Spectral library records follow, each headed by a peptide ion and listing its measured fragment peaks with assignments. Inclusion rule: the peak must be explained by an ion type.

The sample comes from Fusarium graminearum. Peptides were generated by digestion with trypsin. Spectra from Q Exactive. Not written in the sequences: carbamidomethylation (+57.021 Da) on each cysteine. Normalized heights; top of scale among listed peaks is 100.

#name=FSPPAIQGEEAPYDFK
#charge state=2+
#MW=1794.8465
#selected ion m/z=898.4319
m/z (Th)	Abundance	ion
1561.768	3.0	y14+
1464.708	13.2	y13+
1367.663	5.5	y12+
1296.606	7.7	y11+
1183.529	9.0	y10+
1166.504	8.3	y10-NH3+
1165.522	3.0	y10-H2O+
1055.471	15.7	y9+
998.452	2.3	y8+
869.403	4.2	y7+
781.383	100.0	y14++
772.880	3.6	y14-H2O++ isotope
772.382	2.9	y14-H2O++
740.363	8.9	y6+
732.857	10.9	y13++
669.327	26.0	y5+
651.316	2.4	y5-H2O+
613.340	3.0	b6+
595.327	1.6	b6-H2O+
572.273	1.9	y4+
523.223	2.6	internal PYDF
507.295	6.5	internal PPAIQ
500.249	1.5	b5+
482.237	1.3	b5-H2O+
447.188	1.9	internal APYD
410.240	2.4	internal PAIQ
409.209	6.9	y3+
379.235	10.1	internal PPAI
376.151	14.5	internal PYD
353.183	2.1	internal SPPA
315.131	1.0	internal QGE
314.150	1.1	b3-H2O+
294.182	30.2	y2+
282.181	2.9	internal PAI
276.171	2.3	y2-H2O+
266.151	11.4	internal PPA
261.124	1.4	internal PY
242.150	1.1	internal IQ
235.108	2.7	b2+
207.113	3.4	a2+
195.114	3.1	internal PP
185.093	1.8	internal SP
169.098	5.0	internal PA
167.118	1.6	internal PP-CO
157.097	2.3	internal SP-CO
147.113	9.5	y1+
141.102	1.8	internal PA-CO
130.087	3.7	y1-NH3+
129.103	7.6	y1-H2O+
$$$$
Confidence: very high

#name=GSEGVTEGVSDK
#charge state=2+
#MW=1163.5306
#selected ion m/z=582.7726
m/z (Th)	Abundance	ion
1020.488	6.4	y10+
1002.481	3.1	y10-H2O+
891.444	39.3	y9+
873.433	3.1	y9-H2O+
834.422	11.5	y8+
735.354	74.8	y7+
717.345	4.6	y7-H2O+
634.306	15.6	y6+
616.297	5.3	y6-H2O+
573.774	4.0	p-H2O++
505.263	34.8	y5+
448.240	4.9	y4+
412.180	6.1	b5-H2O+
387.189	3.8	internal EGVT
349.172	34.7	y3+
331.163	2.6	y3-H2O+
331.126	9.6	b4+
313.115	11.0	b4-H2O+
288.119	5.7	internal TEG
274.104	7.7	b3+
270.108	3.1	internal TEG-H2O
262.140	8.4	y2+
258.145	3.2	internal GVT
256.093	19.7	b3-H2O+
244.130	5.2	y2-H2O+
240.135	6.3	internal GVT-H2O
147.113	15.8	y1+
145.061	20.8	b2+
130.086	5.7	y1-NH3+
129.103	100.0	y1-H2O+
127.051	23.5	b2-H2O+
117.066	14.3	a2+
102.056	30.9	Imm-E
101.108	2.5	Imm-K
84.081	22.3	Imm-K-NH3
84.045	9.4	Imm-E-H2O
$$$$
Confidence: very high

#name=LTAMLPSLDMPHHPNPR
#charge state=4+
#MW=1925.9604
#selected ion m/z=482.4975
m/z (Th)	Abundance	ion
1101.511	12.6	y9+ isotope
1100.507	12.1	y9+
985.480	14.3	y8+
854.441	91.1	y7+
837.417	4.9	y7-NH3+
757.389	28.8	y6+
699.344	51.7	y12++
690.837	13.7	y12-H2O++ isotope
690.336	9.2	y12-H2O++
651.319	35.5	y11++ isotope
650.816	29.9	y11++
641.814	4.8	y11-H2O++
620.328	100.0	y5+
607.301	19.5	y10++
603.306	4.8	y5-NH3+
550.758	24.5	y9++
544.244	5.9	internal PSLDM
530.303	11.5	b5+
512.292	10.1	b5-H2O+
502.307	8.9	a5+
493.244	24.3	y8++
466.899	21.1	y12+++ isotope
466.565	13.4	y12+++
466.243	7.1	y4-NH3+
427.724	55.5	y7++
417.217	22.7	b4+
413.205	35.1	internal PSLD
399.210	10.7	b4-H2O+
389.224	8.5	a4+
386.215	5.9	y3+
379.198	26.8	y6++
372.178	16.4	internal PHH
369.189	4.7	y3-NH3+
366.163	5.1	internal MPH
310.668	16.9	y5++
304.133	30.3	internal TAM
298.177	5.2	internal LPS
286.176	17.6	b3+
286.123	5.9	internal TAM-H2O
280.166	9.0	internal LPS-H2O
275.126	8.2	internal HH
272.173	18.3	y2+
268.167	45.4	b3-H2O+
255.145	12.8	y2-NH3+
245.133	5.9	internal ML
235.119	48.4	internal PH
229.119	5.0	internal LD
217.137	17.2	internal ML-CO
215.140	16.7	b2+
212.103	4.9	internal PN
207.125	15.6	internal PH-CO
203.085	27.8	internal AM
201.124	7.6	internal SL
197.129	33.4	b2-H2O+
187.145	27.3	a2+
185.092	13.5	internal PS
175.120	10.6	y1+
175.090	25.4	internal AM-CO
173.129	15.1	internal SL-CO
173.093	25.6	internal TA
167.082	8.3	internal PS-H2O
157.098	12.5	internal PS-CO
155.081	6.9	internal TA-H2O
145.097	15.0	internal TA-CO
$$$$
Confidence: very high

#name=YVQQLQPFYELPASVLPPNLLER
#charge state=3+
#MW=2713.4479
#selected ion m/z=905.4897
m/z (Th)	Abundance	ion
1409.706	6.7	b11+
1305.757	24.5	y12+
1296.636	5.6	b10+
1208.697	4.9	y11+
1137.659	7.7	y10+
1050.639	8.1	y9+
1004.526	4.6	b8+
986.494	1.7	b8-H2O+
951.565	30.1	y8+
838.480	100.0	y7+
821.452	7.5	y7-NH3+
760.399	17.2	b6+
743.375	3.7	b6-NH3+
741.433	8.1	y6+
664.369	2.4	internal PPNLLE
650.316	5.9	internal PFYEL
632.341	10.2	b5+
615.318	1.9	b5-NH3+
604.343	2.4	a5+
537.236	13.5	internal PFYE
535.326	1.5	internal PPNLL
519.256	5.5	b4+
502.231	1.6	b4-NH3+
498.270	3.3	internal QQLQ
468.283	1.8	internal PASVL
440.182	1.5	internal FYE
419.745	9.6	y7++
417.246	1.7	y3+
406.201	1.7	internal YEL
391.197	4.0	b3+
371.217	2.4	y6++
370.209	4.2	internal QQL
356.195	2.4	internal VQQ
355.198	4.2	internal PASV
293.112	3.7	internal YE
263.139	1.6	b2+
257.125	4.4	internal QQ
256.129	6.4	internal PAS
245.128	3.4	b2-H2O+
242.150	2.6	internal QL
238.119	19.5	internal PAS-H2O
235.145	2.8	a2+
228.135	1.3	internal VQ
$$$$
Confidence: very high